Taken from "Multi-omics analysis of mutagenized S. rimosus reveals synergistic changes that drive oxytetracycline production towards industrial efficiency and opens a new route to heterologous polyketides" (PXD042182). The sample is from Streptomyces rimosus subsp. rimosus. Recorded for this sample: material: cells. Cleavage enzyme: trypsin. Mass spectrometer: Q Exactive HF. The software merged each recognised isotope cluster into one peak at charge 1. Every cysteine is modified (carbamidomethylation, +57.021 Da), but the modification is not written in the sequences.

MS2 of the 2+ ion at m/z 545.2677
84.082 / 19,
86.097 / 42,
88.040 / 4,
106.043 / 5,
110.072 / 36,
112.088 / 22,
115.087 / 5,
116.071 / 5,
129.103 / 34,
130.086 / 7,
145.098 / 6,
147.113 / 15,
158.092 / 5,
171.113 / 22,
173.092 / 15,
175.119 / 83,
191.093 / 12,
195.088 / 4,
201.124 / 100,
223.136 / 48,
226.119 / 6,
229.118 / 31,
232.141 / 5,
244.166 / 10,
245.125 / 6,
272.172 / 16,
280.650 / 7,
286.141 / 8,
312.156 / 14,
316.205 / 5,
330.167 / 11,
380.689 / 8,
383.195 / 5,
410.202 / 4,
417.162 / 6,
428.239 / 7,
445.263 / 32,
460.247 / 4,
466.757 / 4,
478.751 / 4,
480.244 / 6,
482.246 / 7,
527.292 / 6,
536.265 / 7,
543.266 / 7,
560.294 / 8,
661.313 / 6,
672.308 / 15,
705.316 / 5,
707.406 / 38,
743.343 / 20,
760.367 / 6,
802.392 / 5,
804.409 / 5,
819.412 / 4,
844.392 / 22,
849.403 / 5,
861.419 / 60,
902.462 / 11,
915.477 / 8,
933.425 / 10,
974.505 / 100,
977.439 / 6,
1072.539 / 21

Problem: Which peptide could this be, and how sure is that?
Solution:
1. DITAEDGGRR (confidence 99%)

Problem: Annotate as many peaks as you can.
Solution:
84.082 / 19 ?,
86.097 / 42 L/I immonium,
88.040 / 4 a(1),
106.043 / 5 ?,
110.072 / 36 ?,
112.088 / 22 R-NH3 immonium,
115.087 / 5 ?,
116.071 / 5 ?,
129.103 / 34 ?,
130.086 / 7 ?,
145.098 / 6 TA-CO internal,
147.113 / 15 ?,
158.092 / 5 y(1)-NH3,
171.113 / 22 ?,
173.092 / 15 TA internal,
175.119 / 83 y(1),
191.093 / 12 ?,
195.088 / 4 ?,
201.124 / 100 a(2),
223.136 / 48 ?,
226.119 / 6 ?,
229.118 / 31 b(2),
232.141 / 5 ?,
244.166 / 10 ?,
245.125 / 6 ?,
272.172 / 16 ?,
280.650 / 7 y(5)++,
286.141 / 8 ?,
312.156 / 14 b(3)-H2O,
316.205 / 5 ?,
330.167 / 11 b(3),
380.689 / 8 y(7)++,
383.195 / 5 b(4)-H2O,
410.202 / 4 ?,
417.162 / 6 TAED internal,
428.239 / 7 y(4)-NH3,
445.263 / 32 y(4),
460.247 / 4 ?,
466.757 / 4 ?,
478.751 / 4 y(9)-H2O++,
480.244 / 6 ?,
482.246 / 7 ?,
527.292 / 6 ?,
536.265 / 7 parent-H2O++,
543.266 / 7 y(5)-NH3,
560.294 / 8 y(5),
661.313 / 6 ?,
672.308 / 15 y(6)-NH3,
705.316 / 5 ?,
707.406 / 38 ?,
743.343 / 20 y(7)-NH3,
760.367 / 6 y(7),
802.392 / 5 ?,
804.409 / 5 ?,
819.412 / 4 ?,
844.392 / 22 y(8)-NH3,
849.403 / 5 ?,
861.419 / 60 y(8),
902.462 / 11 ?,
915.477 / 8 ?,
933.425 / 10 ?,
974.505 / 100 y(9),
977.439 / 6 ?,
1072.539 / 21 ?

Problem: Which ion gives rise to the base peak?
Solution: The signal at m/z 201.124 is annotated a(2): the first 2 residues (DI), charge 1+, minus CO.